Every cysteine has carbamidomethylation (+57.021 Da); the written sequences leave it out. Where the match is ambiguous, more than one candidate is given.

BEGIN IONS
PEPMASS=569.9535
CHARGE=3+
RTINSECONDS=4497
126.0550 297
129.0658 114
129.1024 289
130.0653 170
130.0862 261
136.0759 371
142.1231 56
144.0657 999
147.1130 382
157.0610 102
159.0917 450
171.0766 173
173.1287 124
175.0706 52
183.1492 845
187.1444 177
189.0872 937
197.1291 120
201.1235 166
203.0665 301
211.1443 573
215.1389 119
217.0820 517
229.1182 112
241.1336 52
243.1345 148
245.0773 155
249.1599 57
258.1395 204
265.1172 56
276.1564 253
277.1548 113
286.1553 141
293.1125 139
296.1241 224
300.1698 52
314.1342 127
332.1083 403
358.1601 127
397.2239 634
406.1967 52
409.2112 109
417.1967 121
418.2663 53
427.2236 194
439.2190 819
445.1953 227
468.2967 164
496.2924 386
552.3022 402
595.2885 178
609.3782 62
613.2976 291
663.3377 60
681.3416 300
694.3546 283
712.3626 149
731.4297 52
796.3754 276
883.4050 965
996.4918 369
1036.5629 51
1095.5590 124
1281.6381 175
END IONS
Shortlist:
1) DTPIWVLSDEIYEK, probability 50%
2) DTPIWVISDEIYEK, probability 50%
Peak labels, assuming the first:
883.4050,y7
189.0872,a2
183.1492,PI-28 internal
439.2190,y3
397.2239,PIW internal
211.1443,PI internal
217.0820,b2
159.0917,W immonium
332.1083,SDE internal
552.3022,y4
496.2924,PIWV internal
147.1130,y1
136.0759,Y immonium
996.4918,y8
203.0665,SD internal
681.3416,y5
613.2976,b5
129.1024,y1-18
694.3546,b6-18
796.3754,y6
130.0862,y1-17
276.1564,y2
445.1953,LSDE internal
296.1241,b3-18
427.2236,b4
595.2885,b5-18
1281.6381,y10
201.1235,LS internal
245.0773,DE internal
712.3626,b6
243.1345,EI internal
286.1553,WV internal
293.1125,YE internal
358.1601,DEI internal
314.1342,b3
173.1287,LS-28 internal
1095.5590,y9
215.1389,EI-28 internal
277.1548,IY internal
409.2112,b4-18
609.3782,PIWVL internal
663.3377,y5-18
249.1599,IY-28 internal
265.1172,YE-28 internal
300.1698,IW internal
406.1967,EIY internal
175.0706,SD-28 internal

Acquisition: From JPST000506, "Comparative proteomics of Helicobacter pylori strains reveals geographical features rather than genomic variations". Recorded for this sample: organism: Helicobacter pylori. Peptides were produced with trypsin as the protease.